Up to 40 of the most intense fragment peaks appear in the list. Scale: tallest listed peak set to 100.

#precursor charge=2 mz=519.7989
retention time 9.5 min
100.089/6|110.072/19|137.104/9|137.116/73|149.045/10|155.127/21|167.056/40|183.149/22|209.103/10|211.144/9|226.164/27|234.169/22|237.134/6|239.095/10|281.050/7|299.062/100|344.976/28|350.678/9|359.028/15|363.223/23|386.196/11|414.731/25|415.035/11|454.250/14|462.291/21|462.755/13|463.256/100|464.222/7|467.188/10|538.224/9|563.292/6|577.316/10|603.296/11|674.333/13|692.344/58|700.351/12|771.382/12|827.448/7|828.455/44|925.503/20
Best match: LPK(+8)DDVHAK(+8)
ID confidence: almost certain
Modified residues: a heavy SILAC label on K3 and a heavy SILAC label on K9; Calculated mass: 1037.5840 Da; Error: -0.8 ppm; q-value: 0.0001; Observed mass: 1037.583 Da; Residues the ladder does not order: none
Annotated peaks:
110.072	imm(H)
137.116	y1-18
155.127	y1
183.149	a2
209.103	internal-HA
211.144	b2
226.164	y2
234.169	internal-PK(+8)
237.134	internal-VH
363.223	y3
414.731	y7^2
454.250	y8-18^2
462.291	y4
463.256	y8^2
464.222	internal-PK(+8)DD
467.188	internal-DDVH
563.292	internal-PK(+8)DDV
674.333	y6-18
692.344	y6
700.351	internal-PK(+8)DDVH
828.455	y7
925.503	y8

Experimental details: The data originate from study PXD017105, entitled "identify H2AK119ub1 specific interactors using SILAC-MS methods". Biological source: Homo sapiens. The sample: strain: HEK293T; material: nuclear extract pull-down; extract: mononucleosome pull-down, in-gel digest; bait: H2AK119ub1 mononucleosome and unmodified H2A mononucleosome mixed. The digestion used trypsin. Fragmentation was carried out by HCD, with Q Exactive as the instrument.